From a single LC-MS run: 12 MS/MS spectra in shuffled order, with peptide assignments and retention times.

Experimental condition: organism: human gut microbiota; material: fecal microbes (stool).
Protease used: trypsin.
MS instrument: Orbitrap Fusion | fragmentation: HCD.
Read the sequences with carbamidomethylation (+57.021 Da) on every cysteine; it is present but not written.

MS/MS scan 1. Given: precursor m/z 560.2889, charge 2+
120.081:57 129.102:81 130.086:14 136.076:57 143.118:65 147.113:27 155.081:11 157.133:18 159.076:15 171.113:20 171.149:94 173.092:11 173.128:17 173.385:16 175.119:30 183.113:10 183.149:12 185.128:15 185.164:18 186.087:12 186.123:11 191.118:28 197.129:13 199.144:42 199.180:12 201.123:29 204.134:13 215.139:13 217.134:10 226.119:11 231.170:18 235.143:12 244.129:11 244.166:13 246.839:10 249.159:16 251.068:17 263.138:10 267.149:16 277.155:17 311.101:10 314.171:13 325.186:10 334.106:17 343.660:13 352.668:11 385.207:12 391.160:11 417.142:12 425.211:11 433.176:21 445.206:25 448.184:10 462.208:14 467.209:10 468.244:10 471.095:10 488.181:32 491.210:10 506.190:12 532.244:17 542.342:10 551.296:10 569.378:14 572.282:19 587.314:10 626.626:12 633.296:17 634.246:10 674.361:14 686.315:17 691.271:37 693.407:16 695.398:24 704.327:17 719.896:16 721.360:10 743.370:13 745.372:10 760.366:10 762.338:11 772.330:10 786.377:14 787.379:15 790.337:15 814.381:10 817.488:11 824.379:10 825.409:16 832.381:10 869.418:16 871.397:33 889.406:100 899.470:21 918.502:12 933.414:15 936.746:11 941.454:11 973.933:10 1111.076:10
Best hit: VVDAM(ox)TAQGIV
Probability correct: 0.99
Matched peaks: 171.15 is a2, 199.14 is b2, 231.17 is y2, 314.17 is b3, 334.11 is internal DAM(ox), 385.21 is b4, 433.18 is internal VDAM(ox), 448.18 is internal M(ox)TAQ, 468.24 is b5-CH4SO, 532.24 is b5, 633.30 is b6, 686.32 is b7-H2O, 704.33 is b7, 814.38 is b8-H2O, 825.41 is b9-CH4SO, 832.38 is b8, 871.40 is b9-H2O, 889.41 is b9
Retention time: 84.0 min

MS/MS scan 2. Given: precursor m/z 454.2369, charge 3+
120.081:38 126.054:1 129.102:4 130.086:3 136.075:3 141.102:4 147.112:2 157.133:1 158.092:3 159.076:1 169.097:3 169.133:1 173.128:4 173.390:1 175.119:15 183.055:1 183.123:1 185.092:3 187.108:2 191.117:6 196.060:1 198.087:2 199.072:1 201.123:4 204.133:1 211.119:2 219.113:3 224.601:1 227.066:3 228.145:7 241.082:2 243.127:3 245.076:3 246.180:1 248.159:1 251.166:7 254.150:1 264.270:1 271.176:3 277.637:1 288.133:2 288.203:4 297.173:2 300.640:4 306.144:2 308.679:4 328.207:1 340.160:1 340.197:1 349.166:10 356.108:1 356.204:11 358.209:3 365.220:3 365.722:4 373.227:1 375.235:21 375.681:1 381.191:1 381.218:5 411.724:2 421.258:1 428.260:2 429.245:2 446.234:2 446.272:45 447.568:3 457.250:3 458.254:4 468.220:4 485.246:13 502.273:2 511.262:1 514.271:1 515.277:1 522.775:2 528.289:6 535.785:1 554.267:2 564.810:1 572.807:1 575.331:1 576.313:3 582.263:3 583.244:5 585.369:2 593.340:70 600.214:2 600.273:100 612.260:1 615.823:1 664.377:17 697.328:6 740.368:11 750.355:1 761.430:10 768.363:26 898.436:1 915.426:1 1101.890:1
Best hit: RAQEDPAFASIR
Probability correct: 0.99
Matched peaks: 120.08 is imm F, 141.10 is internal PA-CO, 158.09 is y1-NH3, 159.08 is internal AS, 169.10 is internal PA, 173.13 is internal SI-CO, 175.12 is y1, 191.12 is internal AF-CO, 201.12 is internal SI, 211.12 is b2-NH3, 219.11 is internal AF, 227.07 is internal ED-H2O, 228.15 is b2, 243.13 is b4^2+, 245.08 is internal ED, 271.18 is y2-NH3, 288.13 is internal FAS-H2O, 288.20 is y2, 297.17 is y5^2+, 300.64 is b5^2+, 306.14 is internal FAS, 328.21 is a3, 340.16 is b6-H2O^2+, 349.17 is b6^2+, 356.20 is b3, 358.21 is y3-NH3, 375.24 is y3, 375.68 is b7-H2O^2+, 381.22 is y7^2+, 428.26 is y4-H2O, 429.25 is y4-NH3, 446.27 is y4, 457.25 is a4, 468.22 is b4-NH3, 485.25 is b4, 575.33 is y5-H2O, 576.31 is y5-NH3, 582.26 is b5-H2O, 583.24 is b5-NH3, 593.34 is y5, 600.27 is b5, 664.38 is y6, 697.33 is b6, 740.37 is a7, 750.36 is b7-H2O, 761.43 is y7, 768.36 is b7, 915.43 is b8
Retention time: 45.7 min

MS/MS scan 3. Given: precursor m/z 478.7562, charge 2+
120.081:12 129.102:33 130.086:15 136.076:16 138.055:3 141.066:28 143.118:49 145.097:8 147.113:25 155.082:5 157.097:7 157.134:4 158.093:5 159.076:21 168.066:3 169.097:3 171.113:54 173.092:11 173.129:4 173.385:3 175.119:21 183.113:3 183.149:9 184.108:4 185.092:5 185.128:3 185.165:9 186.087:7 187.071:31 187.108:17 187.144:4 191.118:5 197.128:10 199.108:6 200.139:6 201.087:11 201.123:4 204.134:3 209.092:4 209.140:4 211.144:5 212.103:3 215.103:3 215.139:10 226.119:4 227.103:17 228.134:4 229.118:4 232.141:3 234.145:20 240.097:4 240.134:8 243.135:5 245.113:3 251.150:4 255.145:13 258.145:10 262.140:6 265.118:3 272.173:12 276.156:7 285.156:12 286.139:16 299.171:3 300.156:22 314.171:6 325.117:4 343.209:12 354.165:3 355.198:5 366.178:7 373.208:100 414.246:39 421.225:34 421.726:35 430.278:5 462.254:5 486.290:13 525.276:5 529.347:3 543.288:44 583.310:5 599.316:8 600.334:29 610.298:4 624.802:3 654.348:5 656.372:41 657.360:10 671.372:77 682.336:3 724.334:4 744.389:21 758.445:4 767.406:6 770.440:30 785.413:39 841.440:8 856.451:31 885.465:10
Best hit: ADVANLPEK
Probability correct: 0.99
Matched peaks: 129.10 is y1-H2O, 130.09 is y1-NH3, 147.11 is y1, 159.08 is a2, 187.07 is b2, 258.15 is a3, 276.16 is y2, 285.16 is internal VAN, 286.14 is b3, 299.17 is internal ANL, 355.20 is y3-H2O, 373.21 is y3, 486.29 is y4, 583.31 is y5-NH3, 600.33 is y5, 654.35 is y6-NH3, 671.37 is y6, 770.44 is y7, 885.47 is y8
Further peaks fit a co-eluting peptide: VAELEAAPR/2 at m/z 478.26, with 171.11 is b2, 175.12 is y1, 272.17 is y2, 300.16 is b3, 343.21 is y3, 414.25 is y4, 543.29 is y5, 656.37 is y6, 785.41 is y7, 856.45 is y8
Retention time: 30.2 min

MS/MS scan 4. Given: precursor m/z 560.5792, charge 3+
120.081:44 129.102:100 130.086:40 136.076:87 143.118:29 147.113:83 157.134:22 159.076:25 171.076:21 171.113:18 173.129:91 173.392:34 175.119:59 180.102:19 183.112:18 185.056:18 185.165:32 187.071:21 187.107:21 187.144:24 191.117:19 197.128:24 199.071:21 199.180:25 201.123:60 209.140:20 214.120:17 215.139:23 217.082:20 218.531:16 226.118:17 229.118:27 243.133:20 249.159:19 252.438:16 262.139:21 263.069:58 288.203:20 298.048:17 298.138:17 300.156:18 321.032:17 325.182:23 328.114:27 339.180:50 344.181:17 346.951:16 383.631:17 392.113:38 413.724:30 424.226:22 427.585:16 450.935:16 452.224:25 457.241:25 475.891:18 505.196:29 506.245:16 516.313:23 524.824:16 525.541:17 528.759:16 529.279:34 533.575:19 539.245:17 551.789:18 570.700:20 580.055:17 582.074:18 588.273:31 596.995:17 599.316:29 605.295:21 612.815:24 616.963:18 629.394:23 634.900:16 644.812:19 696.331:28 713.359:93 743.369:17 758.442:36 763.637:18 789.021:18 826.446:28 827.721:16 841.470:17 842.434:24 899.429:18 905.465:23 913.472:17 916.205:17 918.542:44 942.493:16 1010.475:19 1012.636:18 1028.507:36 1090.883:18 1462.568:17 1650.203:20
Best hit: M(ox)DELM(ox)DSLNSHLDK
Probability correct: 0.99
Matched peaks: 129.10 is y1-H2O, 130.09 is y1-NH3, 147.11 is y1, 199.07 is b2-CH4SO, 262.14 is y2, 263.07 is b2, 328.11 is b3-CH4SO, 392.11 is b3, 413.72 is y7^2+, 452.22 is internal LNSH, 457.24 is y8^2+, 505.20 is b4, 506.25 is y9-NH3^2+, 539.25 is prec-CH4SO^3+, 588.27 is y10^2+, 599.32 is y5, 612.82 is y11-CH4SO^2+, 644.81 is y11^2+, 696.33 is y6-NH3, 713.36 is y6, 826.45 is y7, 913.47 is y8, 1028.51 is y9
Retention time: 68.3 min

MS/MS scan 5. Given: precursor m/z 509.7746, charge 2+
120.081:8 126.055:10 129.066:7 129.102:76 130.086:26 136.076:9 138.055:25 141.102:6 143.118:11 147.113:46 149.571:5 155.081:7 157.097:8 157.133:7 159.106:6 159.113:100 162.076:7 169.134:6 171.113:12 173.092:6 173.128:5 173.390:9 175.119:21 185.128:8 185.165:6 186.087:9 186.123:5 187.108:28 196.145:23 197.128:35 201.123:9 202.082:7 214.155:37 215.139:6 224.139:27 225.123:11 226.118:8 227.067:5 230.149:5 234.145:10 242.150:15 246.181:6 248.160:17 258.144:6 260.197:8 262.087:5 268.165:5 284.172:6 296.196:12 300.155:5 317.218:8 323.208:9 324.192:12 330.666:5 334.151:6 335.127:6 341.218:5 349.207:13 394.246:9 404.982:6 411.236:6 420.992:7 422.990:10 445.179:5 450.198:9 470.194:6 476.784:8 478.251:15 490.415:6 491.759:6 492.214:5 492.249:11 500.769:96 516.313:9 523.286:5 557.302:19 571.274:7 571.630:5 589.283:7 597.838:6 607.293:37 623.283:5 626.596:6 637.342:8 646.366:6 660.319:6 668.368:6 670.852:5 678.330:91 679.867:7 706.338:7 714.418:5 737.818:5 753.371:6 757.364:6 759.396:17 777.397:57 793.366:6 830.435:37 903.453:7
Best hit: QLVAEETTK
Probability correct: 0.99
Matched peaks: 129.10 is y1-H2O, 130.09 is y1-NH3, 143.12 is internal VA-CO, 147.11 is y1, 171.11 is internal VA, 214.16 is a2, 224.14 is b2-H2O, 225.12 is b2-NH3, 230.15 is y2-H2O, 242.15 is b2, 248.16 is y2, 300.16 is internal VAE, 323.21 is b3-H2O, 324.19 is b3-NH3, 330.67 is y6-H2O^2+, 341.22 is b3, 349.21 is y3, 394.25 is b4-H2O, 478.25 is y4, 500.77 is prec-H2O^2+, 523.29 is b5-H2O, 589.28 is y5-H2O, 607.29 is y5, 660.32 is y6-H2O, 678.33 is y6, 753.37 is b7-H2O, 777.40 is y7
Retention time: 15.9 min

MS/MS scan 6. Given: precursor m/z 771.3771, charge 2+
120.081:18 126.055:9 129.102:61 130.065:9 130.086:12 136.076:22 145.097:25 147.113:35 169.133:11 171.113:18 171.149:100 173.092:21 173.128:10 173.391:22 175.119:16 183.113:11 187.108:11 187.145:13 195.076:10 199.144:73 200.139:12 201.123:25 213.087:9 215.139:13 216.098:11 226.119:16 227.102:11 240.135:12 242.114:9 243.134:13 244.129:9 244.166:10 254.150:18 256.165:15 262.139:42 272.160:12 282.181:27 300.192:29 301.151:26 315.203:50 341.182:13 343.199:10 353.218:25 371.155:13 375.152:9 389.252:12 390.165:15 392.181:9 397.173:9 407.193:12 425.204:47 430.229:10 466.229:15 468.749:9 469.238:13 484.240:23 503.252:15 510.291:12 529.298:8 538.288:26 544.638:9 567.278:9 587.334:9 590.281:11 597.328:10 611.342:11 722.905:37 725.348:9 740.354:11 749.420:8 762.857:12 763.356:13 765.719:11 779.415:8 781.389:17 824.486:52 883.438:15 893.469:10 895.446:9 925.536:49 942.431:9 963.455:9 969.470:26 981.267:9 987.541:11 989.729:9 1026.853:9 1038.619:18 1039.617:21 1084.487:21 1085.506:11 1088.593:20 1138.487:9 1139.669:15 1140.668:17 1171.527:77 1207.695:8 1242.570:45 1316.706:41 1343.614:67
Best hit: VVTASDSTGWIYDK
Probability correct: 0.99
Matched peaks: 129.10 is y1-H2O, 130.09 is y1-NH3, 136.08 is imm Y, 147.11 is y1, 171.15 is a2, 199.14 is b2, 244.13 is y2-H2O, 254.15 is internal VTA-H2O, 262.14 is y2, 272.16 is internal VTA, 282.18 is b3-H2O, 300.19 is b3, 353.22 is b4-H2O, 375.15 is internal TASD, 392.18 is internal IYD, 407.19 is y3-H2O, 425.20 is y3, 538.29 is y4, 762.86 is prec-NH3^2+, 763.36 is prec-NH3^2+ isotope, 781.39 is y6, 969.47 is y8, 1084.49 is y9, 1171.53 is y10, 1242.57 is y11, 1343.61 is y12
Retention time: 100.3 min

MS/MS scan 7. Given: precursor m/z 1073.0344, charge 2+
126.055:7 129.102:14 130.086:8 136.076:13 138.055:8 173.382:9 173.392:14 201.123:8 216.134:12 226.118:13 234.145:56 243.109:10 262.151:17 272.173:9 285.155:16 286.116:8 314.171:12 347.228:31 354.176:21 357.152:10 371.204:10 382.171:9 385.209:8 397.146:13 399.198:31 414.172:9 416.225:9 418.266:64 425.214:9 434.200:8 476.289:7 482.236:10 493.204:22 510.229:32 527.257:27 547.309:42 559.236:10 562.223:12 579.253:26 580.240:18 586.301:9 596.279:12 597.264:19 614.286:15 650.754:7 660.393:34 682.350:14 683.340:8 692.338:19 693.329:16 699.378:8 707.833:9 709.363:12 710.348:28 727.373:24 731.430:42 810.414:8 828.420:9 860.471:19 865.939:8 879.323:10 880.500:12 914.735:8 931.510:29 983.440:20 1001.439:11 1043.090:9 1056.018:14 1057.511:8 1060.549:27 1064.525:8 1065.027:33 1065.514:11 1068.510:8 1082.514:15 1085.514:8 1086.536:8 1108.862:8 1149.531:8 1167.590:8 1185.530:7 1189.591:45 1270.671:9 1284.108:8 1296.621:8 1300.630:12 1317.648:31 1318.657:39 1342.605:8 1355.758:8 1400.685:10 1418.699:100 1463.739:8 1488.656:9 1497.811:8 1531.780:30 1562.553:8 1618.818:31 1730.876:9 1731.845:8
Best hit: LGNNQSITQEEAEALEAISK
Probability correct: 0.99
Matched peaks: 129.10 is y1-H2O, 130.09 is y1-NH3, 201.12 is internal SI, 216.13 is y2-H2O, 234.15 is y2, 243.11 is internal NQ, 285.16 is b3, 286.12 is internal GNN, 314.17 is internal EAL, 347.23 is y3, 357.15 is internal NNQ, 371.20 is a4, 382.17 is b4-NH3, 385.21 is internal AEAL, 399.20 is b4, 414.17 is internal GNNQ, 418.27 is y4, 510.23 is b5-NH3, 527.26 is b5, 547.31 is y5, 586.30 is y11-H2O^2+, 596.28 is b6-H2O, 597.26 is b6-NH3, 614.29 is b6, 660.39 is y6, 699.38 is a7, 709.36 is b7-H2O, 710.35 is b7-NH3, 727.37 is b7, 731.43 is y7, 810.41 is b8-H2O, 828.42 is b8, 860.47 is y8, 931.51 is y9, 1060.55 is y10, 1064.53 is prec-NH3^2+, 1085.51 is b10, 1189.59 is y11, 1300.63 is y12-NH3, 1317.65 is y12, 1318.66 is y12 isotope, 1400.69 is y13-H2O, 1418.70 is y13, 1531.78 is y14, 1618.82 is y15
Retention time: 163.7 min

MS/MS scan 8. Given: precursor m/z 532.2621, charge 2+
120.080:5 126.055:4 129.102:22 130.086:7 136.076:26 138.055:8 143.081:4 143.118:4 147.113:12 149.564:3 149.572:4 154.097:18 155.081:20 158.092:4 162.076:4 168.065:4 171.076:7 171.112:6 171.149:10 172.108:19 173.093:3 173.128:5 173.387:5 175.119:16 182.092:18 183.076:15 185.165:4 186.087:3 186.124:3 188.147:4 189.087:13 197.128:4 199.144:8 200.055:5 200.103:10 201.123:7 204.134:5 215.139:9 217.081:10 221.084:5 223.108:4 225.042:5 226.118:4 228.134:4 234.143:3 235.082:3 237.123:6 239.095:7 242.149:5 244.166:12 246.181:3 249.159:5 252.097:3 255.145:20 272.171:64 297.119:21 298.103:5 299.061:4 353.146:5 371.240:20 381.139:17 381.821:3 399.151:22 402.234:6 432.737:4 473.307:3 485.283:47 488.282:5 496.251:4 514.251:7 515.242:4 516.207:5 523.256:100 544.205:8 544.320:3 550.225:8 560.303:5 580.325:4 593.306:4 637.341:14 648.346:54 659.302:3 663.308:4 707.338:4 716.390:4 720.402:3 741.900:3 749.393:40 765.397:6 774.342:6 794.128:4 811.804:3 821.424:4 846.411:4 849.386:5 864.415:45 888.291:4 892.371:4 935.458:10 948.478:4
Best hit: QADTYNVPR
Probability correct: 0.99
Matched peaks: 136.08 is imm Y, 158.09 is y1-NH3, 172.11 is a2, 175.12 is y1, 182.09 is b2-H2O, 183.08 is b2-NH3, 189.09 is internal DT-CO, 197.13 is internal VP, 200.10 is b2, 217.08 is internal DT, 255.15 is y2-NH3, 272.17 is y2, 297.12 is b3-H2O, 298.10 is b3-NH3, 371.24 is y3, 399.15 is b4-NH3, 485.28 is y4, 523.26 is prec-H2O^2+, 648.35 is y5, 749.39 is y6, 774.34 is b7-H2O, 846.41 is y7-H2O, 864.42 is y7, 935.46 is y8
Retention time: 29.5 min

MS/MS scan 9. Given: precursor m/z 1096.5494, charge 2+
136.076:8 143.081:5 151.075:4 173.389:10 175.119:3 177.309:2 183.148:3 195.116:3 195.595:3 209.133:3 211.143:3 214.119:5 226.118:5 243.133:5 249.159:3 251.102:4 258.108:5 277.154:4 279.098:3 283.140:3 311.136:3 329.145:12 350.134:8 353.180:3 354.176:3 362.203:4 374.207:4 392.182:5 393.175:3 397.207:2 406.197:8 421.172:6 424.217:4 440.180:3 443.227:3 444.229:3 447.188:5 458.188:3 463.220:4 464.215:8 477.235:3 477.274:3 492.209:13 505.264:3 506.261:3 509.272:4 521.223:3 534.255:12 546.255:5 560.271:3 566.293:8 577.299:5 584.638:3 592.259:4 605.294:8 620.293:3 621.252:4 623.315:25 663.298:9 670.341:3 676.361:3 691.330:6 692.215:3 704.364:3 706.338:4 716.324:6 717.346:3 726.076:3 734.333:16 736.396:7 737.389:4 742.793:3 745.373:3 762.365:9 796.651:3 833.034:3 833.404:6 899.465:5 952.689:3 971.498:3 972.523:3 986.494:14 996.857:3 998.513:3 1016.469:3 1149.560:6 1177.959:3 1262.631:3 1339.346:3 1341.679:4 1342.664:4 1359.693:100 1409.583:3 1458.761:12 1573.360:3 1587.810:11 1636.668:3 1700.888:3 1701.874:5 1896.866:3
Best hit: AAADYLEVPLYSYLGGFNTK
Probability correct: 0.99
Matched peaks: 136.08 is imm Y, 143.08 is b2, 183.15 is internal PL-CO, 211.14 is internal PL, 214.12 is b3, 243.13 is internal LE, 249.16 is internal YL-CO, 251.10 is internal YS, 258.11 is internal AAD, 277.15 is internal YL, 279.10 is internal DY, 311.14 is b4-H2O, 329.15 is b4, 350.13 is internal ADY, 362.20 is y3, 374.21 is internal PLY, 392.18 is internal DYL, 406.20 is internal YLE, 421.17 is internal AADY, 463.22 is internal ADYL, 464.22 is a5, 492.21 is b5, 505.26 is internal YLEV, 509.27 is y4, 521.22 is internal DYLE, 566.29 is y5, 577.30 is a6, 605.29 is b6, 623.32 is y6, 706.34 is a7, 716.32 is b7-H2O, 734.33 is b7, 736.40 is y7, 737.39 is internal PLYSYL, 833.40 is b8, 899.47 is y8, 986.49 is y9, 1149.56 is y10, 1262.63 is y11, 1341.68 is y12-H2O, 1342.66 is y12-NH3, 1359.69 is y12, 1458.76 is y13, 1587.81 is y14, 1700.89 is y15
Retention time: 202.8 min

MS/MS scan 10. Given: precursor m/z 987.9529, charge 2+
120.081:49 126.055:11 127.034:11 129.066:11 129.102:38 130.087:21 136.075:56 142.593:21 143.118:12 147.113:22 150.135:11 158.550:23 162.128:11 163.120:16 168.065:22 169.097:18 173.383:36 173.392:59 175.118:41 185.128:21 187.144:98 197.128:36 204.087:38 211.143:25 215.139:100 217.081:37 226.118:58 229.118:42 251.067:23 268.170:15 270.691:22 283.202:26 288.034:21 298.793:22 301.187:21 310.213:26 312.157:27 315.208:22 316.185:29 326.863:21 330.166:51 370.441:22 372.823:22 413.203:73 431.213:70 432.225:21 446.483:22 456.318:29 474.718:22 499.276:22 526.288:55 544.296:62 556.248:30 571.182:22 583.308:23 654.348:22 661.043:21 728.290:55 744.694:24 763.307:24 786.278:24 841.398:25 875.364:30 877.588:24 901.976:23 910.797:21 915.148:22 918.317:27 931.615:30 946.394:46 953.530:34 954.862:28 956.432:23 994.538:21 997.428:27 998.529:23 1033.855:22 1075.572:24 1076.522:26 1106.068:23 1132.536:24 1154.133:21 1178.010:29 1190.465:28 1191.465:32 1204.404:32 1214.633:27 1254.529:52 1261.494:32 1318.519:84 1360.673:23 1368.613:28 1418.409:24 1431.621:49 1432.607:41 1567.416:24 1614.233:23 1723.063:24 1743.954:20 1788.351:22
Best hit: TLTDILGAEDAFGDM(ox)DFK
Probability correct: 0.99
Matched peaks: 120.08 is imm F, 129.10 is y1-H2O, 130.09 is y1-NH3, 147.11 is y1, 187.14 is a2, 197.13 is b2-H2O, 215.14 is b2, 312.16 is internal LTD-H2O, 316.19 is b3, 330.17 is internal LTD, 413.20 is b4-H2O, 431.21 is b4, 526.29 is b5-H2O, 544.30 is b5, 556.25 is y4, 728.29 is y6, 875.36 is y7, 946.39 is y8, 997.43 is y9-CH4SO, 1190.47 is y10, 1191.47 is y10 isotope, 1254.53 is y12-CH4SO, 1261.49 is y11, 1318.52 is y12, 1431.62 is y13
Retention time: 182.6 min

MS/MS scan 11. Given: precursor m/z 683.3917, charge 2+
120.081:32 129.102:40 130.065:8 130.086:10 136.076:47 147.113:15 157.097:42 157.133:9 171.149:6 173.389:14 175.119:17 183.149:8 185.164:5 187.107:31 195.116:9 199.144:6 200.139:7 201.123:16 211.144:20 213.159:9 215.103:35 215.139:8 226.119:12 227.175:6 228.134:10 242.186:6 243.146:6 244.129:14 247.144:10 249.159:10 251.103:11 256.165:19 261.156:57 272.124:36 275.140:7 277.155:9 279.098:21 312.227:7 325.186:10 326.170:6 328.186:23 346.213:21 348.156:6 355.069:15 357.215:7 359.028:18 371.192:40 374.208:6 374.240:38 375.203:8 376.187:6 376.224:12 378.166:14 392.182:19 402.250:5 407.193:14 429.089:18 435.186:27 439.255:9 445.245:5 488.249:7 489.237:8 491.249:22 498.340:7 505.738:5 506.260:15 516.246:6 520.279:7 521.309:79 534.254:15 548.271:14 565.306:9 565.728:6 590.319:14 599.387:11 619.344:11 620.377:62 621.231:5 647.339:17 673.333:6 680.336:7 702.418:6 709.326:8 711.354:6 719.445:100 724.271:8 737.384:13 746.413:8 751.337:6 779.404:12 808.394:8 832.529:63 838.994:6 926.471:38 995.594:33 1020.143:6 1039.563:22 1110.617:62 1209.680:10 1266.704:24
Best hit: VGVDYIVVFLNK
Probability correct: 0.99
Matched peaks: 120.08 is imm F, 129.10 is a2, 130.09 is y1-NH3, 136.08 is imm Y, 147.11 is y1, 157.10 is b2, 171.15 is internal VV-CO, 185.16 is internal IV-CO, 187.11 is internal VD-CO, 199.14 is internal VV, 200.14 is internal LN-CO, 213.16 is internal IV, 215.10 is internal VD, 228.13 is internal LN, 243.15 is y2-H2O, 244.13 is y2-NH3, 247.14 is internal VF, 249.16 is internal YI-CO, 251.10 is internal DY-CO, 256.17 is b3, 261.16 is y2, 272.12 is internal GVD, 277.16 is internal YI, 279.10 is internal DY, 312.23 is internal IVV, 346.21 is internal VVF, 357.22 is y3-NH3, 371.19 is b4, 374.24 is y3, 375.20 is internal FLN, 376.22 is internal YIV, 378.17 is internal VDY, 392.18 is internal DYI, 435.19 is internal GVDY, 491.25 is internal VDYI, 506.26 is a5, 516.25 is b5-H2O, 521.31 is y4, 534.25 is b5, 619.34 is a6, 620.38 is y5, 647.34 is b6, 702.42 is y6-NH3, 719.45 is y6, 746.41 is b7, 832.53 is y7, 995.59 is y8, 1110.62 is y9, 1209.68 is y10, 1266.70 is y11
Retention time: 183.6 min

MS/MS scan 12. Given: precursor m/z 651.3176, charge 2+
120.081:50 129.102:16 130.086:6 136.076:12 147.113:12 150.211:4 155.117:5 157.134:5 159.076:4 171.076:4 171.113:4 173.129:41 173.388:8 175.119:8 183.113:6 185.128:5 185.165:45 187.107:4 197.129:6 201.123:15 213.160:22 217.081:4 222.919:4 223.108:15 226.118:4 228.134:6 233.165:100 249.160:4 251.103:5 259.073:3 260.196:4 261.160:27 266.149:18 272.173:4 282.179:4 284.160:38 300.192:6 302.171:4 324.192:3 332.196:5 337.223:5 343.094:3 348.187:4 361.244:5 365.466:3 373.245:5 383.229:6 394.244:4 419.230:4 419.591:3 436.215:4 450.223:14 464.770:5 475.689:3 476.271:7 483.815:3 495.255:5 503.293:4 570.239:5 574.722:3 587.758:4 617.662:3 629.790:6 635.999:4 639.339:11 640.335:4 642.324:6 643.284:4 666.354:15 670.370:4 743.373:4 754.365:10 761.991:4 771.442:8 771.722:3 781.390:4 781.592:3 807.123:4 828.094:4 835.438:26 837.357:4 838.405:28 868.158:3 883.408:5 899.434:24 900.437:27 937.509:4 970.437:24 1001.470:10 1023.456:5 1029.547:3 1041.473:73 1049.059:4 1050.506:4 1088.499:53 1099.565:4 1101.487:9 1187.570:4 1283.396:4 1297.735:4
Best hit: FIASEDYDTLK
Probability correct: 0.99
Matched peaks: 120.08 is imm F, 129.10 is y1-H2O, 130.09 is y1-NH3, 136.08 is imm Y, 147.11 is y1, 233.17 is a2, 260.20 is y2, 261.16 is b2, 332.20 is b3, 361.24 is y3, 419.23 is b4, 476.27 is y4, 639.34 is y5, 754.37 is y6, 883.41 is y7, 970.44 is y8, 1023.46 is y9-H2O, 1041.47 is y9
Retention time: 85.1 min